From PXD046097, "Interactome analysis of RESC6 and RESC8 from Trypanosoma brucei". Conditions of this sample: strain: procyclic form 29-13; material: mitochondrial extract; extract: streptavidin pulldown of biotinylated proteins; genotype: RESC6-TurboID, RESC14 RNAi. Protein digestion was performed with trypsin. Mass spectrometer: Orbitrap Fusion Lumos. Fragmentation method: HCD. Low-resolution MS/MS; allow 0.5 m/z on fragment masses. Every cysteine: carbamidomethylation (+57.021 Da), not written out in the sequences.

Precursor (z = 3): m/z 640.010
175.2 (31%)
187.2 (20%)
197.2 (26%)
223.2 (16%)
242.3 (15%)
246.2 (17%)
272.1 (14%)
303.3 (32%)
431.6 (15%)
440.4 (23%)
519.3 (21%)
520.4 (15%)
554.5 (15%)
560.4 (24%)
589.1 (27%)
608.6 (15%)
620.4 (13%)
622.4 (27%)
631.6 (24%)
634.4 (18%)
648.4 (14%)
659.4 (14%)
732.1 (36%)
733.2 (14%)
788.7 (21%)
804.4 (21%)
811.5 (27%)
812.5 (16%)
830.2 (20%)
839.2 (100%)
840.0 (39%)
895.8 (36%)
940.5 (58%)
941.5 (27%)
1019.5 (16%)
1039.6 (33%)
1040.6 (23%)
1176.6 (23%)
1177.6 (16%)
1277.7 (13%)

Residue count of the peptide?
It contains 16 residues.

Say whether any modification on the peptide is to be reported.
Negative.

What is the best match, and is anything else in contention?
- KITINATHVEYESEKR (prob. 0.99)

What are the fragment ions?
175.2 (y1), 242.3 (b2), 303.3 (y2), 431.6 (b8-H2O(2+)), 440.4 (b8(2+)), 519.3 (y4), 554.5 (b10(2+)), 589.1 (y9(2+)), 634.4 (precursor-H2O(3+)), 648.4 (y5), 732.1 (y12(2+)), 788.7 (y13(2+)), 811.5 (y6), 812.5 (y6 isotope), 830.2 (y14-H2O(2+)), 839.2 (y14(2+)), 895.8 (y15(2+)), 940.5 (y7), 941.5 (y7 isotope), 1039.6 (y8), 1040.6 (y8 isotope), 1176.6 (y9), 1177.6 (y9 isotope), 1277.7 (y10)

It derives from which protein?
Elongation factor TU, putative (Tb10.389.0070, Q388R1), residues 72 to 87.